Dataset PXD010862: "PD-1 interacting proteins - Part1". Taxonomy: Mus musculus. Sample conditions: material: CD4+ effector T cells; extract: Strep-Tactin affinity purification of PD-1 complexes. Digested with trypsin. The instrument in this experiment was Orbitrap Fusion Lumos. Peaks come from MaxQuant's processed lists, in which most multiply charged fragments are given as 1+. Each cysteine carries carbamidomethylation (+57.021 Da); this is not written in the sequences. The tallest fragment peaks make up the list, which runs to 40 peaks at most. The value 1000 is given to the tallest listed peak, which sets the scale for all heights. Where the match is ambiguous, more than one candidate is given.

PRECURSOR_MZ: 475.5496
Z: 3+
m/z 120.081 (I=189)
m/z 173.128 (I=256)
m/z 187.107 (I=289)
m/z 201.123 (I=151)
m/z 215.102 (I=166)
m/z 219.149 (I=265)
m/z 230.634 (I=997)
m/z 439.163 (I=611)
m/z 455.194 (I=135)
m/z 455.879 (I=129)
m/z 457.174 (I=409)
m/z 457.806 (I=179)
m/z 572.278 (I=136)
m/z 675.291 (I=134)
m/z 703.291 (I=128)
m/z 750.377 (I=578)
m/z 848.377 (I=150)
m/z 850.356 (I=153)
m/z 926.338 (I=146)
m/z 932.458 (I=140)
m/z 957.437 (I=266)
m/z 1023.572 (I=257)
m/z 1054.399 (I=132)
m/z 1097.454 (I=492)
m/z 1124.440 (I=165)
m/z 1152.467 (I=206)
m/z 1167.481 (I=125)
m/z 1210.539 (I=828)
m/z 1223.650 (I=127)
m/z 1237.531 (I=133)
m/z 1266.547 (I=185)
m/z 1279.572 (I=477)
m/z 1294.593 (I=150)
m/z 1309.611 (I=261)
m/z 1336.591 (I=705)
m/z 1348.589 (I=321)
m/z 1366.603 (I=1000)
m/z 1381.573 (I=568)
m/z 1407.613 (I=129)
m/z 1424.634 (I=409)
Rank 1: DVLLQVEDERR plus an iron(III) ion in place of three protons (+52.911 Da), site not determined
Certainty: 90%
Protein: Myosin-9 (Myh9, Q8VDD5) | Position in protein: 1846-1856 | Species: Mus musculus | Measured neutral mass: 1423.627 Da
What each peak is:
m/z 230.634: y3^2
m/z 1210.539: y9
m/z 1097.454: y8
m/z 1424.634: prec
m/z 187.107: a2
m/z 1309.611: y10
m/z 215.102: b2
m/z 850.356: b7